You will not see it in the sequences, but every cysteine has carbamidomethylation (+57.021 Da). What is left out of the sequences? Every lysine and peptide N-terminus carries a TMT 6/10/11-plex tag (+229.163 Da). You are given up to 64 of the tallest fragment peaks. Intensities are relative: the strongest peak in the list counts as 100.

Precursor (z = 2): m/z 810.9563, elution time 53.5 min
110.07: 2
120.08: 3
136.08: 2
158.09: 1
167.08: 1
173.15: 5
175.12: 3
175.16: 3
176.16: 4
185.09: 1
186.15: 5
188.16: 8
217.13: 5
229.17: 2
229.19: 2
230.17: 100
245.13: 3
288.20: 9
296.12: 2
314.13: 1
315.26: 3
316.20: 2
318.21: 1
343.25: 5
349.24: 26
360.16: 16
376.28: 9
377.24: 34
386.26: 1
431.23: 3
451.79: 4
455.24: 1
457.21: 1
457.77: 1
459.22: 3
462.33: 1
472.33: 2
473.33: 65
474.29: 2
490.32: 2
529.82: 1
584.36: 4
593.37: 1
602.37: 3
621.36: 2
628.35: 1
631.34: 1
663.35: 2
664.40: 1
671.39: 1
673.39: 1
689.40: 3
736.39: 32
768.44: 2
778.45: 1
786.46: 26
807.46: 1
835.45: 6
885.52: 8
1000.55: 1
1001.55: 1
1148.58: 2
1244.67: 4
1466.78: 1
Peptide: FPFDVPSEPK
Match confidence: very high, 99%
Mods: only the fixed ones | Calculated mass: 1619.8965 Da | Share of listed intensity explained: 81% | Bond coverage: 9 of 9 | Organism: Mus musculus | Observed mass: 1619.898 Da
Peak annotations: 120.08: immonium F, 167.08: internal PS-H2O, 185.09: internal PS, 217.13: internal PF-CO, 230.17: whole tag, 245.13: internal PF, 296.12: internal PSE-H2O, 314.13: internal PSE, 349.24: a1, 360.16: internal PFD, 376.28: y1, 377.24: b1, 459.22: internal PFDV, 473.33: y2, 474.29: b2, 584.36: y3-H2O, 593.37: a3, 602.37: y3, 621.36: b3, 671.39: y4-H2O, 689.40: y4, 736.39: b4, 768.44: y5-H2O, 786.46: y5, 807.46: a5, 835.45: b5, 885.52: y6, 1000.55: y7, 1001.55: y7 isotope, 1148.58: b8, 1244.67: y9

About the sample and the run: The biological material was derived from Mus musculus. Digest: trypsin. Data were collected with HCD fragmentation on Q Exactive.